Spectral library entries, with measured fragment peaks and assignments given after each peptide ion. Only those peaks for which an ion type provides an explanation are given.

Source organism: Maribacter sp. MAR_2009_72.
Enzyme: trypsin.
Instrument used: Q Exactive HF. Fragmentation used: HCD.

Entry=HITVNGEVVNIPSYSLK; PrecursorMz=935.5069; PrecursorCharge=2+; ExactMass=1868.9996
223.16 100.0% = a2, 694.38 97.9% = y6, 251.15 82.8% = b2, 1619.87 45.7% = y15
1176.64 32.4% = b11, 1020.57 19.1% = y9, 921.50 17.1% = y8, 1419.75 17.1% = y13
926.50 16.9% = precursor-H2O++, 1305.71 15.9% = y12, 1063.55 14.7% = b10, 352.20 14.2% = b3
850.44 12.8% = b8, 949.51 12.3% = b9, 807.46 11.8% = y7, 1518.81 11.4% = y14
433.26 11.2% = b4-H2O, 751.37 10.9% = b7, 1119.64 10.0% = y10, 347.23 9.3% = y3
451.26 8.7% = b4, 565.31 8.6% = b5, 676.36 7.3% = y6-H2O, 510.29 7.0% = y4
1159.60 6.5% = b11-NH3, 435.19 5.9% = int(PSYS), 260.20 5.7% = y2, 147.11 5.6% = y1
334.19 5.0% = b3-H2O, 129.10 4.9% = y1-H2O, 548.28 4.6% = int(PSYSL), 136.08 4.4% = Imm-Y
130.09 4.1% = y1-NH3, 597.33 4.1% = y5, 622.33 4.0% = b6, 1732.95 4.0% = y16
1148.64 3.9% = a11, 904.48 3.7% = y8-NH3, 1046.52 3.3% = b10-NH3, 1158.64 3.3% = b11-H2O
215.14 2.6% = int(IT), 1601.85 2.4% = y15-H2O, 185.09 2.4% = int(PS)
END
Certainty: very strong

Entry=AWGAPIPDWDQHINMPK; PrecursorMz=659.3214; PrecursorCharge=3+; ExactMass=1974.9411
690.82 100.0% = y11++, 315.15 77.3% = b3, 183.15 64.2% = int(PI-CO), 1380.64 57.7% = y11
258.12 45.0% = b2, 230.13 44.6% = a2, 244.17 39.7% = y2, 226.12 28.5% = int(GAP)
159.09 20.2% = Imm-W, 584.78 15.6% = y9++, 211.14 15.6% = int(PI), 386.18 14.4% = b4
489.25 13.0% = y4, 514.19 11.5% = int(PDWD), 1168.56 11.3% = y9, 779.31 10.8% = int(PDWDQH)
982.48 10.1% = y8, 358.19 9.5% = a4, 867.45 9.3% = y7, 602.33 7.8% = y5
375.21 7.7% = y3, 682.31 7.6% = y11-NH3++, 226.15 7.4% = y2-H2O, 244.11 7.1% = int(WG)
642.29 6.4% = y10++, 1283.59 6.1% = y10, 681.82 5.9% = y11-H2O++, 147.11 5.0% = y1
1363.60 4.9% = y11-NH3, 796.39 4.9% = y13++ isotope, 795.89 4.2% = y13++, 850.43 4.1% = y7-NH3
399.16 3.6% = int(PDW), 339.20 3.6% = int(GAPI), 747.36 3.5% = y12++, 169.10 3.3% = int(AP)
425.71 2.5% = y7-NH3++
END
Certainty: very strong